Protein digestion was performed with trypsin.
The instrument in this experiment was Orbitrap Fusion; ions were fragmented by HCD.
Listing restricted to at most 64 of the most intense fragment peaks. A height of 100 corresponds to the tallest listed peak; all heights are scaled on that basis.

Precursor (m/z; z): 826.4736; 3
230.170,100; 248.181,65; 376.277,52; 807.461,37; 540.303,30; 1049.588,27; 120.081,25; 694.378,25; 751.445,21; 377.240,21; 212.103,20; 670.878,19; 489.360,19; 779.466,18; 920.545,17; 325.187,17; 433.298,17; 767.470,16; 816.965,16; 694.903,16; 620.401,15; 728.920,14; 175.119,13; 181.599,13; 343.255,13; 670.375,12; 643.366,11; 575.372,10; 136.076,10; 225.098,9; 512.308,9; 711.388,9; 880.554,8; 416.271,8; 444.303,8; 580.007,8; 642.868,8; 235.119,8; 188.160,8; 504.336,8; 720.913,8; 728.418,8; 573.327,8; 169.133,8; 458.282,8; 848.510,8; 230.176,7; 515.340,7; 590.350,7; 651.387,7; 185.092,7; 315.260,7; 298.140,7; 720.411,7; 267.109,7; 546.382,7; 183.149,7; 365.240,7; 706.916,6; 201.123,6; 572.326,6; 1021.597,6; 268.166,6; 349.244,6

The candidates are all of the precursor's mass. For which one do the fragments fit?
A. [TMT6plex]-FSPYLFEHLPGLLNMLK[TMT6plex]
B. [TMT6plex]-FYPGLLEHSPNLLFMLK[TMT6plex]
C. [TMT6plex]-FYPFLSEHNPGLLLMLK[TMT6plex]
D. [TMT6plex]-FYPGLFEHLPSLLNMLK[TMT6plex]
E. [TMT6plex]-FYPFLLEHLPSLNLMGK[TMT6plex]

B; [TMT6plex]-FYPGLLEHSPNLLFMLK[TMT6plex]. b and y ions matched: 4 for A, 11 for B, 5 for C, 7 for D and 4 for E.

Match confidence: 99%
Explained peaks: 120.081 -> imm(F), 136.076 -> imm(Y), 230.170 -> intact tag, 268.166 -> internal PGL, 325.187 -> internal PNL, 349.244 -> a1, 376.277 -> y1, 377.240 -> b1, 489.360 -> y2, 512.308 -> a2, 540.303 -> b2, 620.401 -> y3, 694.378 -> b4, 767.470 -> y4, 779.466 -> a5, 807.461 -> b5, 880.554 -> y5, 920.545 -> b6, 1021.597 -> a7, 1049.588 -> b7